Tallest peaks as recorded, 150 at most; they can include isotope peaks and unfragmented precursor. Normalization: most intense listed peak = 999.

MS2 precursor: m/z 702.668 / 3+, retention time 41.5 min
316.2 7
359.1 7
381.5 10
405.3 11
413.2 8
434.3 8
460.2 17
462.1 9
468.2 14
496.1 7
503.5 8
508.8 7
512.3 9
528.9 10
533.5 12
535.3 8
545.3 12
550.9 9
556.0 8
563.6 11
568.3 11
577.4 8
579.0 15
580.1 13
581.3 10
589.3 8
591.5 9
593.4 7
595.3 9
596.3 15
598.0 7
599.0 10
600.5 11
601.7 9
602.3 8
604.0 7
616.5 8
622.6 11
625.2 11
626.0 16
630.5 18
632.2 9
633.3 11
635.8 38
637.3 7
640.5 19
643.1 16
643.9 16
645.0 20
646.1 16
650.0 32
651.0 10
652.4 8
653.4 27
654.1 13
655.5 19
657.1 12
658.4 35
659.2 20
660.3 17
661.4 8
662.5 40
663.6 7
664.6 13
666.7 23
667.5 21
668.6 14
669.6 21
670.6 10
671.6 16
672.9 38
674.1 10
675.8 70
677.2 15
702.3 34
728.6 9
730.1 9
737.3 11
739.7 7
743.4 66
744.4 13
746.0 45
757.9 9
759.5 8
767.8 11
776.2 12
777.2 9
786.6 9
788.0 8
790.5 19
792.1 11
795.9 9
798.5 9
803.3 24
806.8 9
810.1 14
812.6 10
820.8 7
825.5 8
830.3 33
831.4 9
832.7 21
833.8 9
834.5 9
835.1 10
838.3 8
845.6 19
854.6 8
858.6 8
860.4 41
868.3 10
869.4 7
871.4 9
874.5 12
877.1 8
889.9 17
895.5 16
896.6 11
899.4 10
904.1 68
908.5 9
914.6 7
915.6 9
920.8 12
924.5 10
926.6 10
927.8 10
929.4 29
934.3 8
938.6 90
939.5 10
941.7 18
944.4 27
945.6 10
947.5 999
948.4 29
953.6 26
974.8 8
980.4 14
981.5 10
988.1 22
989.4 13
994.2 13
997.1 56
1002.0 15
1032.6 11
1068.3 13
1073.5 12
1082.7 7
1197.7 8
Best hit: IVSSNDVGHDEYS[+27.9949]TQSLVK [75%]; IVSSNDVGHDEYSTQS[+27.9949]LVK [5%]; something else [20%]
The fragments leave the site open.
Observed mass: 2104.982 Da
Matched peaks (top candidate): 650.0 -> b12-H2O^2; 658.4 -> y6-NH3; 659.2 -> y6-NH3 M+1; 746.0 -> y13^2; 803.3 -> y14^2; 860.4 -> y15^2; 904.1 -> y16^2; 938.6 -> y17-H2O^2; 947.5 -> y17^2; 953.6 -> y8; 988.1 -> y18-H2O^2; 997.1 -> y18^2

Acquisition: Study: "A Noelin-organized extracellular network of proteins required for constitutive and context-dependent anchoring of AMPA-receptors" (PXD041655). The study's record names Mus musculus and Rattus norvegicus. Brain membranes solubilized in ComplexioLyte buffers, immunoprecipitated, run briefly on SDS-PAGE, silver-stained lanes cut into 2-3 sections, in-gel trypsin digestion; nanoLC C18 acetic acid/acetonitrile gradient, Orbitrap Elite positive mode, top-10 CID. Sample conditions: method: Orbitrap Elite, nanoLC-MS/MS, CID top-10, positive; genotype: wild type; treatment: affinity purification with anti-GluA1-4 antibody mix. Digestion protease: trypsin. Spectra were acquired by CID fragmentation. MS2 resolution: low (0.5 m/z tolerance).